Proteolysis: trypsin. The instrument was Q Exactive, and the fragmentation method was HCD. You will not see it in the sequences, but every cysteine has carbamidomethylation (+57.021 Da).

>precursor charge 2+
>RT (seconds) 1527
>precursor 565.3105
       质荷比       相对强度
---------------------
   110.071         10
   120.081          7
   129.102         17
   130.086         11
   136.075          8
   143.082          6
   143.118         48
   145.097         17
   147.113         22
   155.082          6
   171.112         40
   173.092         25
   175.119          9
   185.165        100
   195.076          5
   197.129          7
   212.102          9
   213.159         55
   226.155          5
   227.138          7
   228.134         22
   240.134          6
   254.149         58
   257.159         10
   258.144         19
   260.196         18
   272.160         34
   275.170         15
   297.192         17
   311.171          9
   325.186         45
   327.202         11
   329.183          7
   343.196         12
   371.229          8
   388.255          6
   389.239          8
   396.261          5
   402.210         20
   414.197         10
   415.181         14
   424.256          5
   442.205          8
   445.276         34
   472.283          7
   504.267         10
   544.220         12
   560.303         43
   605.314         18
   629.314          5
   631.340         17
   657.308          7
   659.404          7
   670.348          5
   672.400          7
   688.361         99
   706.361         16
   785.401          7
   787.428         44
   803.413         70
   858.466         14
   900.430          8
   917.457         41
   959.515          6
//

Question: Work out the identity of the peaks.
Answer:
147.113	y1
260.196	y2
389.239	y3
504.267	y4
605.314	y5
706.361	y6
803.413	y7
402.210	y7^2
917.457	y8
213.159	b2
327.202	b3
424.256	b4
129.102	y1-H2O
130.086	y1-NH3
371.229	y3-H2O
785.401	y7-H2O
900.430	y8-NH3
185.165	a2
396.261	a4
212.102	internal-NP
228.134	internal-LN
325.186	internal-LNP
414.197	internal-NPTT
415.181	internal-PTTD
657.308	internal-PTTDEL

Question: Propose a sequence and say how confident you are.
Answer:
1) VLNPTTDELK	0.99

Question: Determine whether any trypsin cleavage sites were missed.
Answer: Missed cleavages: none.

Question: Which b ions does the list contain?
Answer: b2, b3 and b4.